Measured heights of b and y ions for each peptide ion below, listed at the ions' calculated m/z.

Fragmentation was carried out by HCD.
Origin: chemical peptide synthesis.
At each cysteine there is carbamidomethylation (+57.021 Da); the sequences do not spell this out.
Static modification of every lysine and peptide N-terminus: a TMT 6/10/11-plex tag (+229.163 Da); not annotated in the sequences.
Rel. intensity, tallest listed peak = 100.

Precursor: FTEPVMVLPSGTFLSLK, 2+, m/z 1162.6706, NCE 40
376.2757 61 y(1)+
377.2386 74 b(1)+
478.2863 61 b(2)+
489.3598 27 y(2)+
576.3918 47 y(3)+
607.3289 100 b(3)+
689.4759 17 y(4)+
704.3817 34 b(4)+
803.4501 60 b(5)+
836.5443 12 y(5)+
934.4905 63 b(6)+
994.6135 5 y(7)+
1033.5590 21 b(7)+
1081.6455 3 y(8)+
1146.6431 6 b(8)+
1178.6982 22 y(9)+
1291.7823 5 y(10)+

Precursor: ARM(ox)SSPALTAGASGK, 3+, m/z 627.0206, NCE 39
229.1579 3 b(2)++
260.6682 8 y(3)++
296.1868 2 y(4)++
301.2073 3 b(1)+
302.6756 1 b(3)++
346.1916 2 b(4)++
360.2161 2 y(6)++
376.2757 16 y(1)+
389.7076 6 b(5)++
410.7399 1 y(7)++
433.2972 55 y(2)+
438.2340 3 b(6)++
457.3084 2 b(2)+
473.7525 37 b(7)++
520.3292 88 y(3)+
530.2946 36 b(8)++
580.8184 34 b(9)++
591.3663 35 y(4)+
594.8429 2 y(11)++
604.3438 2 b(3)+
616.3370 12 b(10)++
644.8477 19 b(11)++
648.3878 100 y(5)+
680.3662 4 b(12)++
719.4249 42 y(6)+
723.8823 2 b(13)++
778.4079 1 b(5)+
820.4726 27 y(7)+
933.5566 3 y(8)+
946.4977 5 b(7)+
1004.5938 1 y(9)+
1059.5818 3 b(8)+
1101.6465 2 y(10)+

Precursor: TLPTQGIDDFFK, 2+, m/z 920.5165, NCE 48
331.2179 100 b(1)+
376.2757 20 y(1)+
444.3019 26 b(2)+
523.3442 11 y(2)+
541.3547 1 b(3)+
642.4024 2 b(4)+
670.4125 9 y(3)+
770.4610 2 b(5)+
785.4395 4 y(4)+
827.4824 2 b(6)+
900.4664 1 y(5)+

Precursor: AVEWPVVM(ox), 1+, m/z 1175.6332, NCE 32
166.0532 2 y(1)+
265.1216 7 y(2)+
301.2073 12 b(1)+
400.2757 19 b(2)+
461.2428 15 y(4)+
529.3184 100 b(3)+
647.3221 5 y(5)+
715.3976 75 b(4)+
812.4504 12 b(5)+
911.5188 25 b(6)+
1010.5872 15 b(7)+

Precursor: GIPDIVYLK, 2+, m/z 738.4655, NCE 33
287.1917 43 b(1)+
376.2757 62 y(1)+
400.2757 100 b(2)+
489.3598 23 y(2)+
612.3555 41 b(4)+
652.4232 37 y(3)+
725.4395 16 b(5)+
751.4915 18 y(4)+
824.5079 18 b(6)+
864.5756 31 y(5)+
987.5712 22 b(7)+
1076.6553 88 y(7)+